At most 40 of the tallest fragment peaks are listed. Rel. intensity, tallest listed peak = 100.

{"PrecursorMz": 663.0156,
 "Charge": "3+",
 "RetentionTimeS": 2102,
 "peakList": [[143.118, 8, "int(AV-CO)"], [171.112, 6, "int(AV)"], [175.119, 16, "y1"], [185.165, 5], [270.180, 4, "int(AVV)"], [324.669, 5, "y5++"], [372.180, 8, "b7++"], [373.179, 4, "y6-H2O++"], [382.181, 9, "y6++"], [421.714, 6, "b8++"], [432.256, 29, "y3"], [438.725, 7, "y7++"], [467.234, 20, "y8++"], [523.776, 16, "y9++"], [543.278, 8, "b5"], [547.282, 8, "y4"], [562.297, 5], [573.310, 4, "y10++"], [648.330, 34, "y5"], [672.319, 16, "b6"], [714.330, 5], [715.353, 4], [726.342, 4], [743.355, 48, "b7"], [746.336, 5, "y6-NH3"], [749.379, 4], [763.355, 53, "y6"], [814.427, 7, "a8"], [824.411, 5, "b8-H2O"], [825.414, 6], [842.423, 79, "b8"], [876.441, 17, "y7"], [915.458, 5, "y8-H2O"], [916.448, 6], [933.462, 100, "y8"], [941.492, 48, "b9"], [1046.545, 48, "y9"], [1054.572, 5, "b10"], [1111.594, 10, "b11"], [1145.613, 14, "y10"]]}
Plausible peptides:
1. KGDEIEAVVLGIDTDKER: almost certain
Calculated mass: 1986.0269 Da; Mass error: -1.0 ppm; Explained intensity: 94%; Bond coverage: 12 of 17; Order not fixed by the main ion series: K1-I5, K16-E17

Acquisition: The peptides result from digestion with trypsin. The mass spectrometer was Q Exactive.